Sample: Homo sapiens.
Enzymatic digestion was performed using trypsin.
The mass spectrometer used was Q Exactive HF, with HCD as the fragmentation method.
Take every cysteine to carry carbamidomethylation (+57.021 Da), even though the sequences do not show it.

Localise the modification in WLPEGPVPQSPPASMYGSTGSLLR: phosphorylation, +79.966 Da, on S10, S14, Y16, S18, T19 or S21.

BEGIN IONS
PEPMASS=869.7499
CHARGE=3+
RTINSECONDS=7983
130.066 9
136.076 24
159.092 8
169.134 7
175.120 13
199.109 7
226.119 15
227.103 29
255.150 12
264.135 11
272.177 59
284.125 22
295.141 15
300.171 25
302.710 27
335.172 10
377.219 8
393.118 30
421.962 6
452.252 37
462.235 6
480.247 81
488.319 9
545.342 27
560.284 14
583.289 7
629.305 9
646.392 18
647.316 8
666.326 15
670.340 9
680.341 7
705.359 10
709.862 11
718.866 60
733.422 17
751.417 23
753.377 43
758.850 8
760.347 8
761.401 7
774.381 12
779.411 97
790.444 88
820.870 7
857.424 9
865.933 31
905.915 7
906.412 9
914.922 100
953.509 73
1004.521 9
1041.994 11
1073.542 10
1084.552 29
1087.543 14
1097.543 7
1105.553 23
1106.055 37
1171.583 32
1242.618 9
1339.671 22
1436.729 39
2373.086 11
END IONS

The answer is S10, corresponding to WLPEGPVPQS(+79.97)PPASMYGSTGSLLR. Ion(s) y13^2 at 670.340, y14^2 at 718.866 and y14 at 1436.729: match for S10, no match for S14. Take y14^2 at 718.866, y9 at 953.509 and y14 at 1436.729: this evidence fits S10 and not Y16. The site that agrees with y14^2 at 718.866, y8 at 790.444 and y9 at 953.509 is S10 and not S18.

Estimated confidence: high, 99%
Explained peaks:
| m/z | ion |
|---|---|
| 136.076 | imm. Y |
| 159.092 | imm. W |
| 175.120 | y1 |
| 199.109 | internal-PE-CO |
| 226.119 | internal-PQ |
| 227.103 | internal-PE |
| 272.177 | a2 |
| 284.125 | internal-PEG |
| 300.171 | b2 |
| 393.118 | internal-PQS(+79.97) |
| 480.247 | internal-PEGPV |
| 488.319 | y4 |
| 545.342 | y5 |
| 583.289 | b5 |
| 646.392 | y6 |
| 670.340 | y13^2 |
| 680.341 | b6 |
| 709.862 | y14-H2O^2 |
| 718.866 | y14^2 |
| 733.422 | y7 |
| 751.417 | a7 |
| 753.377 | y15-H3PO4^2 |
| 761.401 | b7-H2O |
| 779.411 | b7 |
| 790.444 | y8 |
| 865.933 | y17-H3PO4^2 |
| 905.915 | y17-H2O^2 |
| 906.412 | y17-NH3^2 |
| 914.922 | y17^2 |
| 953.509 | y9 |
| 1004.521 | b9 |
| 1073.542 | b10-H3PO4 |
| 1084.552 | y10 |
| 1105.553 | y22-H3PO4^2 |
| 1106.055 | y22-H3PO4^2 M+1 |
| 1171.583 | y11 |
| 1242.618 | y12 |
| 1339.671 | y13 |
| 1436.729 | y14 |